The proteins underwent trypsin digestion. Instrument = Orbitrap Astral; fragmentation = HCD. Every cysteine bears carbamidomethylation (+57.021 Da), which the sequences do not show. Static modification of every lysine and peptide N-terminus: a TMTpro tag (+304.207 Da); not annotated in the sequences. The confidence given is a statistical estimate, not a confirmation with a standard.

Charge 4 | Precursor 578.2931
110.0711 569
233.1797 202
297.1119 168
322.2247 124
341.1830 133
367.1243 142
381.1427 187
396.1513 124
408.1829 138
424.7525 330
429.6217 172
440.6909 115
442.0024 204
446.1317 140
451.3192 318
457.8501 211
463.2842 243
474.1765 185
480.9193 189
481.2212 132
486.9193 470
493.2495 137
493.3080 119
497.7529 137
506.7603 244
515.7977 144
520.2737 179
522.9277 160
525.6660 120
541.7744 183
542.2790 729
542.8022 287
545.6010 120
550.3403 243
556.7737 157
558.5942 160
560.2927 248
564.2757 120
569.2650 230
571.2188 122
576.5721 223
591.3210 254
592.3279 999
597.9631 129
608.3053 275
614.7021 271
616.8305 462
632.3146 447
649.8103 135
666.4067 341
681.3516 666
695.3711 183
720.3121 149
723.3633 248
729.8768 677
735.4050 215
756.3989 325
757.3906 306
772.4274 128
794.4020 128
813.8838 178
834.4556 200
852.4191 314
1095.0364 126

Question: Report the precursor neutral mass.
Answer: 2309.143 Da, found by subtracting 1.00728 from the m/z and multiplying the difference by 4.

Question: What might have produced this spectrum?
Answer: SAEMEPEDSGGIHSQK
ID confidence: secure
Other candidates: none close

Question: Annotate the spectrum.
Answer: 110.0711 is Imm-H, 451.3192 is y1, 463.2842 is b2, 486.9193 is y11 3+, 515.7977 is y7 2+, 592.3279 is b3, 616.8305 is y9 2+, 666.4067 is y3, 681.3516 is y10 2+, 695.3711 is a4, 723.3633 is b4, 729.8768 is y11 2+, 794.4020 is y12 2+, 813.8838 is b13-H2O 2+, 852.4191 is b5

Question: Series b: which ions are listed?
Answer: b2, b3, b4 and b5.

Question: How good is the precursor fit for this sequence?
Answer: A theoretical m/z of 578.2936 puts the error at -0.9 ppm.

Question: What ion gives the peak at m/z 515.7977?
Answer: The ion at m/z 515.7977 is y7 2+, corresponding to the last 7 residues (GGIHSQK), charge 2+.